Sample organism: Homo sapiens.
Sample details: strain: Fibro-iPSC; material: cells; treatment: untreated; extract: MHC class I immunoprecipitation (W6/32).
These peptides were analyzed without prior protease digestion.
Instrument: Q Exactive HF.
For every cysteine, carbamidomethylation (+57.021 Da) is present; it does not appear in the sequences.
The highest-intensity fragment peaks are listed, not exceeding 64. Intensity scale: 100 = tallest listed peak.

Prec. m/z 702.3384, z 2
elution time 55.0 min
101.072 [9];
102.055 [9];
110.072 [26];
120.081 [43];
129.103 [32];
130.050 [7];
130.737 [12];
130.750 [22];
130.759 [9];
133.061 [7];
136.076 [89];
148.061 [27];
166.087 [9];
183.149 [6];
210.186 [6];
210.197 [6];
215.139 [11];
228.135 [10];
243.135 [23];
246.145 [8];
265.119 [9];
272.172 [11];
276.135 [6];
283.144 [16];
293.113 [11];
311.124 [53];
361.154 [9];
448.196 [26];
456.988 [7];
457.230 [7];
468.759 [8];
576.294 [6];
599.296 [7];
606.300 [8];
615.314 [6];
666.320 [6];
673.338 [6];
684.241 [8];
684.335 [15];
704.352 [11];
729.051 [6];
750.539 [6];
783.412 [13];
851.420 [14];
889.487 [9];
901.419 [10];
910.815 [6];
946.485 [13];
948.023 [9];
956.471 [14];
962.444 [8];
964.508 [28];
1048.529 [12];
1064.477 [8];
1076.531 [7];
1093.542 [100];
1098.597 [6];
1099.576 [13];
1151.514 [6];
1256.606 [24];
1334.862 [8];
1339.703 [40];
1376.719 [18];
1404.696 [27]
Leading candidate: FYHKQFLEYE
How sure: firm
Elemental formula: C69H90N14O18
Precursor error: +4.6 ppm
Share of listed intensity explained: 57%
From protein: Ubiquitin carboxyl-terminal hydrolase 22 (USP22, Q9UPT9)
Residues: 516-525
Measured neutral mass: 1402.662 Da
Labelled peaks: 1093.542 (b8); 136.076 (Y immonium); 311.124 (y2); 120.081 (F immonium); 964.508 (b7); 148.061 (y1); 110.072 (H immonium); 448.196 (b3); 1256.606 (b9); 243.135 (internal LE); 283.144 (a2); 851.420 (b6); 956.471 (y7); 946.485 (b7-18); 704.352 (b5); 293.113 (y2-18); 215.139 (internal LE-28); 102.055 (E immonium); 101.072 (Q immonium); 130.050 (y1-18); 1076.531 (b8-17); 576.294 (b4); 276.135 (internal QF)
Further peaks fit a co-eluting peptide: MRDPVSSQYSSF (2+), giving 166.087 (y1); 599.296 (b5); 901.419 (b8); 1064.477 (b9); 1151.514 (b10)